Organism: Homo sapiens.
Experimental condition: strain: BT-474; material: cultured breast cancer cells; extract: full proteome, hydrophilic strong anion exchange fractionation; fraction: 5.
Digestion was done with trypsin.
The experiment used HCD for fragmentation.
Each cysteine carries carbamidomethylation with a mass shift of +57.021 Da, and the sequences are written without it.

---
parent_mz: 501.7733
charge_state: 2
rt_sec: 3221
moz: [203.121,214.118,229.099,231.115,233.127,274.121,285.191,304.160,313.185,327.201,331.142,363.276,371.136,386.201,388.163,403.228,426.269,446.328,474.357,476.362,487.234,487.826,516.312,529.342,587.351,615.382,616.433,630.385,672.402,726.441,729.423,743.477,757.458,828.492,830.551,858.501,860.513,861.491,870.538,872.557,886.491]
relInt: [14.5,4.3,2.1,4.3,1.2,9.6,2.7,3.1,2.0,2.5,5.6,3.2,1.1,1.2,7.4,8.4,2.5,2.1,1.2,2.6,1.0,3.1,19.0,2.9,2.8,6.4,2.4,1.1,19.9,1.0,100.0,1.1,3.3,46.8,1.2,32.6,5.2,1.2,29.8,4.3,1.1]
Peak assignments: 729.423 y_7; 828.492 y_8; 672.402 y_6; 516.312 y_4; 274.121 b_2; 403.228 y_3; 388.163 b_4; 615.382 y_5; 331.142 b_3; 214.118 internal VGG; 304.160 y_2; 327.201 internal GGVL; 313.185 internal VGGV; 386.201 y_3-NH3; 487.234 b_5
Proposed peptide: [Carbamyl]-MVGGVLVER (confidence 0.99)
Precursor error: -0.8 ppm | Backbone bonds with an ion: 7 of 8 | Source protein: Prefoldin subunit 2 (PFDN2, Q9UHV9)